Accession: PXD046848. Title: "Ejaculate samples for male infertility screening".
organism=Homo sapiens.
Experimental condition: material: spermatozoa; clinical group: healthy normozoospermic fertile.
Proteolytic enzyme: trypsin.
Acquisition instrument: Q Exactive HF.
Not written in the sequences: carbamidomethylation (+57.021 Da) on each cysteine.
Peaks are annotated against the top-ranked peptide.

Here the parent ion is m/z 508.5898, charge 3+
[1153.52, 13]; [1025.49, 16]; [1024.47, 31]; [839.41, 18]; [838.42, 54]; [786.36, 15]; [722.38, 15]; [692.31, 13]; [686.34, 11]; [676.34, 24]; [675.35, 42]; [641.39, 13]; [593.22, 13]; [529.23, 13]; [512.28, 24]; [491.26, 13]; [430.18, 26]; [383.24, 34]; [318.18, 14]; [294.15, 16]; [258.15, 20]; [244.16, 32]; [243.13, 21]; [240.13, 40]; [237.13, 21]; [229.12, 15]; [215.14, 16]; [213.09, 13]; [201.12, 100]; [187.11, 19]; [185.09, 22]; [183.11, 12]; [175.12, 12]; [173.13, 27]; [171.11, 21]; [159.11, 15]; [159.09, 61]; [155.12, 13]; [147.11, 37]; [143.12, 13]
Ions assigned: 147.11: y1, 383.24: y3, 512.28: y4, 675.35: y5, 838.42: y6, 1024.47: y7, 1153.52: y8, 171.11: b2, 258.15: b3, 686.34: b6, 240.13: b3-18, 143.12: a2, 173.13: SL-28 internal, 183.11: SL-18 internal, 201.12: SL internal, 215.14: LE-28 internal, 237.13: HV internal, 243.13: LE internal, 430.18: YEH internal, 159.09: immonium W
Ranking:
1. IGSLEWYYEHVK [99%]
Theoretical neutral mass: 1522.7456 Da
Backbone bonds with an ion: 9 of 11
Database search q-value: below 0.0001
Species: Homo sapiens
Measured neutral mass: 1522.748 Da
Residues whose order the peaks leave open: I1-G2, H10-V11